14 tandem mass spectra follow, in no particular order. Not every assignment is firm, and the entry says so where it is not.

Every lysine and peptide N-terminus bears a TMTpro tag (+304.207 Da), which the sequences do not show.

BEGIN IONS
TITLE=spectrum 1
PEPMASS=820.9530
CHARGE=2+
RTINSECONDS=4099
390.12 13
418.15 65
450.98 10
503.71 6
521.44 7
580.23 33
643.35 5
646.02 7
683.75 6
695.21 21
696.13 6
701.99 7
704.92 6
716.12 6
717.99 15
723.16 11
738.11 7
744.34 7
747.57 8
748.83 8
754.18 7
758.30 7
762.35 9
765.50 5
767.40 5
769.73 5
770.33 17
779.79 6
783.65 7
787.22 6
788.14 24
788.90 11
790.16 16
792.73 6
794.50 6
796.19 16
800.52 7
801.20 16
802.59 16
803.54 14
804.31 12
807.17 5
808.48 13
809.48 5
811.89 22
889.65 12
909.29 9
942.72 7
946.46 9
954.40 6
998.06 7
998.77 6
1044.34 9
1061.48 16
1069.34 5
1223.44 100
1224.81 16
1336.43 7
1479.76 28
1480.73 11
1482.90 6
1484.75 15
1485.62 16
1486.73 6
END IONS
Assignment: LPQTSDDEK
Certainty: likely, 70%
Alternative assignments: none of these - unlikely, 30%
Labelled peaks: 580.23 y(2), 695.21 y(3), 1223.44 y(8), 418.15 b(1), 643.35 b(3), 744.34 b(4), 946.46 b(6), 1061.48 b(7), 1044.34 b(7)-NH3, 390.12 a(1), 811.89 p-H2O^2+, 696.13 y(3) 13C

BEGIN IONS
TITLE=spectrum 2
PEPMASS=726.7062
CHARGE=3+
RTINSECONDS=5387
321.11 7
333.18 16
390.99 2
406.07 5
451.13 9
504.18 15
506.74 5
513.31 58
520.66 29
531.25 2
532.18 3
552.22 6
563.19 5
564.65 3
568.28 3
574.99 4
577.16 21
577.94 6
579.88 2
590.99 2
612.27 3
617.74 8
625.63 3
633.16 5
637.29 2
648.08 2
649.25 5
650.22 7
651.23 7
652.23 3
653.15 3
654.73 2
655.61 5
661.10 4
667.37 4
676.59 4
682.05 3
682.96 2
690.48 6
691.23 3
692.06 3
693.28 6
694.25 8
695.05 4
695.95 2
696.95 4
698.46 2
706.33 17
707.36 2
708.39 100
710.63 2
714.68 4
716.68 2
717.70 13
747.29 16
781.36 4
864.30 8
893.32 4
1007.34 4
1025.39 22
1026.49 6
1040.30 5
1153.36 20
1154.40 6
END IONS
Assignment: M[Oxidation]DDPNFIPFGGDTK
Certainty: probable, 95%
Alternative assignments: none close
Modifications: oxidation on M1
Precursor error: +0.4 ppm
Backbone bonds with an ion: 8 of 13
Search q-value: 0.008
Labelled peaks: 451.13 y(1), 552.22 y(2), 667.37 y(3), 781.36 y(5), 1025.39 y(7), 513.31 y(7)^2+, 682.05 b(3), 893.32 b(5), 1040.30 b(6), 520.66 b(6)^2+, 1153.36 b(7), 577.16 b(7)^2+, 649.25 y(3)-H2O, 706.33 y(4)-H2O, 504.18 y(7)-H2O^2+, 747.29 b(11)-H2O^2+, 864.30 b(13)^2+ or y(13)^2+, 707.36 y(4)-H2O 13C, 1026.49 y(7) 13C, 1154.40 b(7) 13C

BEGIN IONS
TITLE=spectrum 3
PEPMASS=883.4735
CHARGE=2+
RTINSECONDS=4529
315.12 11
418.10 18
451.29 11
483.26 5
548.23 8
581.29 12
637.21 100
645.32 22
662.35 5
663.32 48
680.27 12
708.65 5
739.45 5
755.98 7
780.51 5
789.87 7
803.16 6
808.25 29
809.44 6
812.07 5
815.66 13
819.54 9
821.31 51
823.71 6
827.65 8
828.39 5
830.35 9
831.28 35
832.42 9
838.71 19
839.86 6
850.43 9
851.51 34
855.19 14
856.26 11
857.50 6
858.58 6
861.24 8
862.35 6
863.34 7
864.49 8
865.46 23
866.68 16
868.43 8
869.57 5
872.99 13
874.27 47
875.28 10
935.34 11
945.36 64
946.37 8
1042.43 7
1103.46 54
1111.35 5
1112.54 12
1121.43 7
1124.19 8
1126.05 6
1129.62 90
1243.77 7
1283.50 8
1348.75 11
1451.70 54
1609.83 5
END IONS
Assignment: TSGLPANPSPGPAPQA
Certainty: probable, 90%
Alternative assignments: none close
Modifications: only the fixed ones
Precursor error: -0.4 ppm
Backbone bonds with an ion: 7 of 15
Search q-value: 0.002
Labelled peaks: 315.12 y(3), 483.26 y(5), 637.21 y(7), 821.31 y(9), 935.34 y(10), 1103.46 y(12), 663.32 b(4), 831.28 b(6), 945.36 b(7), 1042.43 b(8), 1129.62 b(9), 1283.50 b(11), 1451.70 b(13), 645.32 b(4)-H2O, 1112.54 b(9)-NH3, 874.27 p-H2O^2+, 832.42 b(6) 13C, 946.37 b(7) 13C

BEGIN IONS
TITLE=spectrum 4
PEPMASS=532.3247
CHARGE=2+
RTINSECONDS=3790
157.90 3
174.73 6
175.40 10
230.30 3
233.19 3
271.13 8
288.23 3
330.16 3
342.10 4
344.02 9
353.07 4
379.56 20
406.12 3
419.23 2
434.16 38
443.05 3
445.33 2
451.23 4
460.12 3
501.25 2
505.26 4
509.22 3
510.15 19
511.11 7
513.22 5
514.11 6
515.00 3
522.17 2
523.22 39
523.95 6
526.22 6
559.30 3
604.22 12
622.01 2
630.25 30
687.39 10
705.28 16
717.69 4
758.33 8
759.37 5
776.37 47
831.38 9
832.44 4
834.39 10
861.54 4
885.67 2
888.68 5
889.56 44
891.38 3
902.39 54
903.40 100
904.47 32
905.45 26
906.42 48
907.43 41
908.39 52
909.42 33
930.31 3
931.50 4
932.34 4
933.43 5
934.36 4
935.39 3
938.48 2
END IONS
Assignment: EVATAIR
Certainty: likely, 65%
Alternative assignments: none of these - unlikely, 35%
Labelled peaks: 288.23 y(2), 460.12 y(4), 630.25 y(6), 434.16 b(1), 604.22 b(3), 705.28 b(4), 776.37 b(5), 889.56 b(6), 271.13 y(2)-NH3, 342.10 y(3)-NH3, 513.22 y(5)-H2O, 687.39 b(4)-H2O, 758.33 b(5)-H2O, 406.12 a(1), 505.26 a(2), 523.22 p-H2O^2+, 759.37 b(5)-H2O 13C

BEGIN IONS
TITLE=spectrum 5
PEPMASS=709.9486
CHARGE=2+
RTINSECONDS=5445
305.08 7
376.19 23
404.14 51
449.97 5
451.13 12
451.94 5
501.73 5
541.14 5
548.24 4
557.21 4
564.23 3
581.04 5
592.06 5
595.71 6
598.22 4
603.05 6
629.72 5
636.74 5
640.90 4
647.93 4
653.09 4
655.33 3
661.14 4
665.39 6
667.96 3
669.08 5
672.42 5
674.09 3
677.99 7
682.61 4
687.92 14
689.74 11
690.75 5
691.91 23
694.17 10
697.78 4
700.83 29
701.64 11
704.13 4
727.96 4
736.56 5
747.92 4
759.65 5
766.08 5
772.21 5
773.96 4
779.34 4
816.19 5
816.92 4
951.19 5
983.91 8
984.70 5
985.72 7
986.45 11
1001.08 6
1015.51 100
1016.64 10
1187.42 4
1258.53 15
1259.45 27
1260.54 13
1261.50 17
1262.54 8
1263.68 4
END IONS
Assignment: unidentified

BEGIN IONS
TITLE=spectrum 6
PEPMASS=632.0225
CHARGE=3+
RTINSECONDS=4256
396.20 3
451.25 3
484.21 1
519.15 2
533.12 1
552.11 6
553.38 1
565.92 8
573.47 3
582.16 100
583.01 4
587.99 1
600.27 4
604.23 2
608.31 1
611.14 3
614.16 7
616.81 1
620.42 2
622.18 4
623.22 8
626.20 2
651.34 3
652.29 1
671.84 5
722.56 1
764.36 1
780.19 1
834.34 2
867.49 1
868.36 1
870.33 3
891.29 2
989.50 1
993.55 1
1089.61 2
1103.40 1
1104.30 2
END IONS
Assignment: NNLTLDQPQDK
Certainty: possible, 55%
Alternative assignments: none of these - possible, 45%
Labelled peaks: 396.20 y(4)^2+, 626.20 p-H2O^3+

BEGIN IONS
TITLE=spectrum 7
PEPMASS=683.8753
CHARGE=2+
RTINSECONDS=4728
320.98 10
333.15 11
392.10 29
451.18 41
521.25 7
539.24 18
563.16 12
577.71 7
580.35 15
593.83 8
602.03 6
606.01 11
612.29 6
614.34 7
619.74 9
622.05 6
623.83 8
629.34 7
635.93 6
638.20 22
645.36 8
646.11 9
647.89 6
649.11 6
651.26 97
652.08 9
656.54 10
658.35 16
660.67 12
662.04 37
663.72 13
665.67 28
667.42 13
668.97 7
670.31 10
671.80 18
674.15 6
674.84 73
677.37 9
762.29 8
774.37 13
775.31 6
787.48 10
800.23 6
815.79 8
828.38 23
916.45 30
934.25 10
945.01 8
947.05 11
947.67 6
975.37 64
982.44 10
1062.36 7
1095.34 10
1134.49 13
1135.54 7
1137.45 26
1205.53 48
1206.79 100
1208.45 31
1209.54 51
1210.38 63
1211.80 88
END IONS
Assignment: SPSWYGIPR
Certainty: unlikely, 30%
Alternative assignments: none of these - likely, 70%
Labelled peaks: 975.37 y(8), 392.10 b(1), 762.29 b(4), 982.44 b(6), 774.37 y(6)-NH3, 674.84 p-H2O^2+, 775.31 y(6)-NH3 13C

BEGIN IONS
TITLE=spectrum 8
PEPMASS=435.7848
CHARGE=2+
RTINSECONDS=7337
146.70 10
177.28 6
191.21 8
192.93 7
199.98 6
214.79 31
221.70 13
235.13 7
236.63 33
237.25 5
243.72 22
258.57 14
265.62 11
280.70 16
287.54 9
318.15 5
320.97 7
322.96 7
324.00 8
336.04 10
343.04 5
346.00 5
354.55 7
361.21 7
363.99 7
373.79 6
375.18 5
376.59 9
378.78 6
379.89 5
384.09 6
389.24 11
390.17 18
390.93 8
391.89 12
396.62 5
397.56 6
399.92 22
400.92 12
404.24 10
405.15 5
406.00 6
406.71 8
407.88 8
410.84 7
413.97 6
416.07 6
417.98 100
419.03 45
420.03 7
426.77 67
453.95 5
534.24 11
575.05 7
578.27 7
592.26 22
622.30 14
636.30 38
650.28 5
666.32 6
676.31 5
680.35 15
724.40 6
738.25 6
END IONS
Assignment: no reliable match

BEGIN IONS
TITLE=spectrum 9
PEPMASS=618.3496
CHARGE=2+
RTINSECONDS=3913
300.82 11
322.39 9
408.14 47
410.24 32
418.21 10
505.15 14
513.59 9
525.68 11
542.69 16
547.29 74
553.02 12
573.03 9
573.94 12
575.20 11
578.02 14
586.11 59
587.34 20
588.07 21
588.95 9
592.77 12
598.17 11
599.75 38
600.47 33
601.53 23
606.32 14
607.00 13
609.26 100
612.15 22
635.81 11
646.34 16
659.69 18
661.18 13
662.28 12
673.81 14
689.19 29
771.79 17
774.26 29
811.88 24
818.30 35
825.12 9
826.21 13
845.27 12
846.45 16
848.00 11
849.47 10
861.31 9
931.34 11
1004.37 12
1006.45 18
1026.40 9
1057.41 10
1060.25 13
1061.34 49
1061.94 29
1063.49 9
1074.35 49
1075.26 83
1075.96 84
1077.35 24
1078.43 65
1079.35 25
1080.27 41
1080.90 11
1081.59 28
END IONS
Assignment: LEVQATDR
Certainty: likely, 75%
Alternative assignments: none of these - unlikely, 25%
Labelled peaks: 689.19 y(6), 818.30 y(7), 418.21 b(1), 547.29 b(2), 646.34 b(3), 774.26 b(4), 845.27 b(5), 1061.34 b(7), 609.26 p-H2O^2+

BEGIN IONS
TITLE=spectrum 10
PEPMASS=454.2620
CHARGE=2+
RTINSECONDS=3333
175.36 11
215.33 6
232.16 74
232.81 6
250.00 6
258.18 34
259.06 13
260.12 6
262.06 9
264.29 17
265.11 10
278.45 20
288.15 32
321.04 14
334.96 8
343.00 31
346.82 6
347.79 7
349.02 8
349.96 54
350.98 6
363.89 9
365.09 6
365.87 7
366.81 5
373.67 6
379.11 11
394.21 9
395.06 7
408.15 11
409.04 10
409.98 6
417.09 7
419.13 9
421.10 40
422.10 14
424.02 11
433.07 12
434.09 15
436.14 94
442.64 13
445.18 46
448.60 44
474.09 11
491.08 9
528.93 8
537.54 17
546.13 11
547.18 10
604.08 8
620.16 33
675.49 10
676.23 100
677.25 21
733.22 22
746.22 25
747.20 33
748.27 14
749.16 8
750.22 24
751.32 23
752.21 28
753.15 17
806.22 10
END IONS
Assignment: no reliable match

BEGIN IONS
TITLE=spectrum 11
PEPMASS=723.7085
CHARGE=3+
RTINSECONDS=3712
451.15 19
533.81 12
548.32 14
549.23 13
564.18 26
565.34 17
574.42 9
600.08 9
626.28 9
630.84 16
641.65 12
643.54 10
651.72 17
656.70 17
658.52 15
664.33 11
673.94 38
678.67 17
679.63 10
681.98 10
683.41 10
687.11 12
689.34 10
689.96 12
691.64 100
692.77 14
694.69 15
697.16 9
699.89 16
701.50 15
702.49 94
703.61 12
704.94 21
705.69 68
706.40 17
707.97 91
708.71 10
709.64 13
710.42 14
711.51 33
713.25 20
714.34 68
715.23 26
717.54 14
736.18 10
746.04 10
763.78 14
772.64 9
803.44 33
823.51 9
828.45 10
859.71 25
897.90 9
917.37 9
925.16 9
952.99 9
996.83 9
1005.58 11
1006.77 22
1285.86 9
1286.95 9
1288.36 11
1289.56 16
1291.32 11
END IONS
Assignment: not identified

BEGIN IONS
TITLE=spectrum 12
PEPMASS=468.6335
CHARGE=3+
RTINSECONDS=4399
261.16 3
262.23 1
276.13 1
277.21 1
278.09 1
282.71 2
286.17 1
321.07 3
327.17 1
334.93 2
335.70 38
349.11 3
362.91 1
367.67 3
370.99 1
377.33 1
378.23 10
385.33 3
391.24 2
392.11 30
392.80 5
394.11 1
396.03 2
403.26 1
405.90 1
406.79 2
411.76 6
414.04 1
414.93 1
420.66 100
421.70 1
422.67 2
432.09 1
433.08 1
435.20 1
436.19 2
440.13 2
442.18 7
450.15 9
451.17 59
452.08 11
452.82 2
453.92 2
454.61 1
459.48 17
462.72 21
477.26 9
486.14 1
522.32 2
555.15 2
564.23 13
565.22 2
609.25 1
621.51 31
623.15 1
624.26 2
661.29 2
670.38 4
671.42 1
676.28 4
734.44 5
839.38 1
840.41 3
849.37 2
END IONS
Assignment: DHLVAIK
Certainty: possible, 40%
Alternative assignments: none of these - possible, 60%
Labelled peaks: 451.17 y(1), 564.23 y(2), 734.44 y(4), 367.67 y(4)^2+, 670.38 b(3), 335.70 b(3)^2+, 385.33 b(4)^2+, 840.41 b(5), 420.66 b(5)^2+, 477.26 b(6)^2+, 392.11 a(1), 462.72 p-H2O^3+, 452.08 y(1) 13C, 565.22 y(2) 13C, 671.42 b(3) 13C

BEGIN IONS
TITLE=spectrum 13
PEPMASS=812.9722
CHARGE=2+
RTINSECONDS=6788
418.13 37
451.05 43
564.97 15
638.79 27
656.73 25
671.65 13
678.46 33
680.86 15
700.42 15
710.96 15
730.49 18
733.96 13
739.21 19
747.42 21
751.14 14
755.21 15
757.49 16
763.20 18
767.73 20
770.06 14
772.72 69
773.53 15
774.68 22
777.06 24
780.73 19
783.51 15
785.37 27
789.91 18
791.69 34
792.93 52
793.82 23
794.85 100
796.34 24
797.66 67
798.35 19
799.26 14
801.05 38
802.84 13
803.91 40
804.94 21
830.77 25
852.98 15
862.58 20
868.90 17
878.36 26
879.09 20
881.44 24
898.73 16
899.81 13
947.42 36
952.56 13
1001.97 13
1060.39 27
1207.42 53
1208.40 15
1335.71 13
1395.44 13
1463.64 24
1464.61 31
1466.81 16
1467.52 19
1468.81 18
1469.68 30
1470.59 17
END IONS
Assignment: LFLAEFQSIPR
Certainty: unlikely, 25%
Alternative assignments: none of these - likely, 75%
Labelled peaks: 747.42 y(6), 947.42 y(8), 1060.39 y(9), 1207.42 y(10), 418.13 b(1), 564.97 b(2), 678.46 b(3), 878.36 b(5), 1335.71 b(9)-H2O, 803.91 p-H2O^2+, 1208.40 y(10) 13C

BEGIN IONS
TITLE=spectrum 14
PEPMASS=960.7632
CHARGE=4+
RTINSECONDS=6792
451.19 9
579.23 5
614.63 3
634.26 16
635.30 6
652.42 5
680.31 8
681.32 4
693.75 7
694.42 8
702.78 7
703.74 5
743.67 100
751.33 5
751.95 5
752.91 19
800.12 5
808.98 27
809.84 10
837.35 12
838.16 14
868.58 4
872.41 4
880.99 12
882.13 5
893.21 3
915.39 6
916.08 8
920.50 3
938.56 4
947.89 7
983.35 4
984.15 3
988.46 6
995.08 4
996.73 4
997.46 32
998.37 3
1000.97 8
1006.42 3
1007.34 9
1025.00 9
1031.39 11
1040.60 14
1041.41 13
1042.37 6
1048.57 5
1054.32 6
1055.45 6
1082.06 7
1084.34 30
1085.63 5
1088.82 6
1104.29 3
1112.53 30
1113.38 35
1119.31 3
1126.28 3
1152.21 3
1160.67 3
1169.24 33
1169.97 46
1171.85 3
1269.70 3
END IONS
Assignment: MVVPTQSAQGTVIGSSPQMSGMAALAAAAAATQK
Certainty: probable, 90%
Alternative assignments: none close
Modifications: only the fixed ones
Precursor error: -0.1 ppm
Backbone bonds with an ion: 10 of 33
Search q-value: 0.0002
Labelled peaks: 451.19 y(1), 579.23 y(2), 680.31 y(3), 751.33 y(4), 997.46 y(18)^2+, 1040.60 y(19)^2+, 1084.34 y(20)^2+, 1112.53 y(21)^2+, 1169.24 y(22)^2+, 634.26 b(3), 808.98 b(13)^2+, 837.35 b(14)^2+, 880.99 b(15)^2+, 635.30 b(3) 13C

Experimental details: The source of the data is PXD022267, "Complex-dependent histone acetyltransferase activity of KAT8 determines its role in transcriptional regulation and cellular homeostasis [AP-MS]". Source organism: Homo sapiens. The proteins had been digested by trypsin. Acquisition details: instrument Orbitrap Fusion Lumos, fragmentation CID. Fragments were measured at unit resolution, so match them within 0.5 m/z.